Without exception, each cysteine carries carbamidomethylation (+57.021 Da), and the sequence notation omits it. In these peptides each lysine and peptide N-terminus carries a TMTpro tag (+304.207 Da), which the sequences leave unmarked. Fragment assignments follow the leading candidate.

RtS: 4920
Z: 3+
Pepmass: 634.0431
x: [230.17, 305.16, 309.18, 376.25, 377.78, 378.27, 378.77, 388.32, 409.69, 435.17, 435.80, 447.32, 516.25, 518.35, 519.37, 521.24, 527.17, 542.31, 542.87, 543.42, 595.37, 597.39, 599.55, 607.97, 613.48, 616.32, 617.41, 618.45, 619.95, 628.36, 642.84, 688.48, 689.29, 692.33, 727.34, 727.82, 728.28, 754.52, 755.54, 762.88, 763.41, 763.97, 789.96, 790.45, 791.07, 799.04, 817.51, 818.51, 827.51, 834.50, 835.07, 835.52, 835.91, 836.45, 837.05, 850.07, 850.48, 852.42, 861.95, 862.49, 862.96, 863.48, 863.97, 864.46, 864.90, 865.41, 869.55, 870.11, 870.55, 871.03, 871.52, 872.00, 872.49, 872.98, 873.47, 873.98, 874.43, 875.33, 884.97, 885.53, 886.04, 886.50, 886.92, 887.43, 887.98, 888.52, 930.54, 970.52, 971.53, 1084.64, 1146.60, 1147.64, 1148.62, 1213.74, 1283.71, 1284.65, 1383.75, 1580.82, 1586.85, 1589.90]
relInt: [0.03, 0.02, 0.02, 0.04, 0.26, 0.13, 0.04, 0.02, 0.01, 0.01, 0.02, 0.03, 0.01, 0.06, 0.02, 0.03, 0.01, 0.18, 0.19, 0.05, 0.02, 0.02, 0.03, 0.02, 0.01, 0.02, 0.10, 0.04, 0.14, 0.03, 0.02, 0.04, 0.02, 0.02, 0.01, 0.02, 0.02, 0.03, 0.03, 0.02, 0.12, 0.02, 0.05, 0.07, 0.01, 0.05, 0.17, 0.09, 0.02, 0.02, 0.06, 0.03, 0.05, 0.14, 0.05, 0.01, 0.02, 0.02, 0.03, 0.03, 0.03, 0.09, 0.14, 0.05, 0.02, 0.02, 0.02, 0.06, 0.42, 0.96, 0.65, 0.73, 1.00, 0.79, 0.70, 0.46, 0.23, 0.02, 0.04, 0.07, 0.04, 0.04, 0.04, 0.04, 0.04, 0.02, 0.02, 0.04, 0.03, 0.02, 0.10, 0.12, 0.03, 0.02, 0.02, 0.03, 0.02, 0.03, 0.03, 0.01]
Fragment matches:
y3++ 377.78
y6++ 542.31
b6 817.51
b11++ 863.97
y11++ 763.41
b4 617.41
b9 1146.60
b6 isotope 818.51
b3 518.35
b10++ 789.96
b1 376.25
b4 isotope 618.45
y5 970.52
b5 688.48
b2 447.32
y3 754.52
y5 isotope 971.53
y2-NH3 305.16
b3 isotope 519.37
y8 1283.71
b5 isotope 689.29
b7 930.54
First choice: AAAVAELTDKFR [0.90]
Elemental formula: C73[13C]14H144N18[15N]4O24 | Monoisotopic mass: 1899.1075 Da | Precursor mass error: -0.0 ppm | Protein match: Large ribosomal subunit protein uL10 (rplJ, A0A291QDV6) | Position in protein: 7-18 | Organism: Streptomyces formicae | Precursor neutral mass: 1899.107 Da

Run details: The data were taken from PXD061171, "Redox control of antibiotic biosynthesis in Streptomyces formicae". The specimen is from Streptomyces formicae. Recorded for this sample: material: whole-cell biomass; medium: SFM agar; time: 5 days growth. Protease for the digest: trypsin. Acquisition details: instrument Orbitrap Eclipse, fragmentation CID. Fragments were measured at unit resolution, so match them within 0.5 m/z.